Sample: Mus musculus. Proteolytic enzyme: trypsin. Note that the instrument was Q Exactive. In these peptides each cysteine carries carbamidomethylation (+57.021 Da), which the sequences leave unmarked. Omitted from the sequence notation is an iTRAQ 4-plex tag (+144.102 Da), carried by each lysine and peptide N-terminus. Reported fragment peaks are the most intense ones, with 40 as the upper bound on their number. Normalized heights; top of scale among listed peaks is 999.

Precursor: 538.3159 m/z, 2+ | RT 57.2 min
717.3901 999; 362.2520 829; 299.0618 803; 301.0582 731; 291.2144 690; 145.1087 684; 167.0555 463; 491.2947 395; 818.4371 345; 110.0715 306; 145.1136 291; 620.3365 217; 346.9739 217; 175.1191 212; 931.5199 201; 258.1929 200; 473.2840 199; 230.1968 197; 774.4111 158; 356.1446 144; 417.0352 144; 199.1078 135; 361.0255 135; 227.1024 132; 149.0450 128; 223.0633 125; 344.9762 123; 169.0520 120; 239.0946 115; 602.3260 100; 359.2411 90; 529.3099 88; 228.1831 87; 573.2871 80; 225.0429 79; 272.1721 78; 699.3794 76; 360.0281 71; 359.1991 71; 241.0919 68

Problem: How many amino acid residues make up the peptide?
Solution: Its length is 7 residues.

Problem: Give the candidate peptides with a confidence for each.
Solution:
  ITPEEAK (99%)

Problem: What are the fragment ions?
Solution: 291.21 (y1) | 362.25 (y2) | 491.29 (y3) | 620.34 (y4) | 717.39 (y5) | 359.20 (y5^2) | 818.44 (y6) | 258.19 (b1) | 359.24 (b2) | 473.28 (y3-18) | 602.33 (y4-18) | 699.38 (y5-18) | 230.20 (a1) | 529.31 (parent-18^2) | 199.11 (int TP) | 227.10 (int PE) | 356.14 (int PEE) | 145.11 (tag ion)